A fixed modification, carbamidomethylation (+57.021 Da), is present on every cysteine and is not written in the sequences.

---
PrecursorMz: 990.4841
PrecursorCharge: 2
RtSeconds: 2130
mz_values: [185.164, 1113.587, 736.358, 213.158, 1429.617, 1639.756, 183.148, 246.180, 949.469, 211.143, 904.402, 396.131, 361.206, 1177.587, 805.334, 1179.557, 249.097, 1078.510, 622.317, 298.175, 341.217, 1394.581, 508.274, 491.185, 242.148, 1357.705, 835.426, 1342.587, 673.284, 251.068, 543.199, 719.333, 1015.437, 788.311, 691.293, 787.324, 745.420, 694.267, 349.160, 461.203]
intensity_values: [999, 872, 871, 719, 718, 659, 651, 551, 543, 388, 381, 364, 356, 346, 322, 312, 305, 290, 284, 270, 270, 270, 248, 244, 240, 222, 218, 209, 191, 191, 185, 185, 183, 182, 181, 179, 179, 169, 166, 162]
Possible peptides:
1. VLQPLSM(diox)TENVNNFDVK, 90%
Molecular formula: C85H138N22O30S
Calculated monoisotopic mass: 1978.9670 Da
Share of listed intensity explained: 68%
Backbone bonds with an ion: 13 of 16
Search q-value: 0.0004
From protein: Small ribosomal subunit protein uS9 (rpsI, A5FJH0)
Neutral mass: 1978.954 Da
Residues the ladder does not order: V1-L2, P4-L5, V16-K17
Peak labels: internal-PL-CO at 183.148 | a(2) at 185.164 | internal-PL at 211.143 | b(2) at 213.158 | internal-LQ at 242.148 | y(2) at 246.180 | internal-SM(diox) at 251.068 | internal-PLS at 298.175 | b(3) at 341.217 | y(3) at 361.206 | internal-PLSM(diox) at 461.203 | internal-NNFD at 491.185 | y(4) at 508.274 | y(5) at 622.317 | internal-PLSM(diox)TE at 691.293 | y(6)-NH3 at 719.333 | y(6) at 736.358 | y(7) at 835.426 | y(8) at 949.469 | y(9) at 1078.510 | y(10) at 1179.557 | y(11) at 1342.587 | y(12) at 1429.617 | y(14) at 1639.756

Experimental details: Sample from Flavobacterium johnsoniae UW101. Recorded for this sample: strain: UW101; material: soluble fraction; extract: SDS-PAGE gel bands, trypsin digest. The proteins were cleaved with trypsin. The experiment used Orbitrap Fusion Lumos as its mass spectrometer.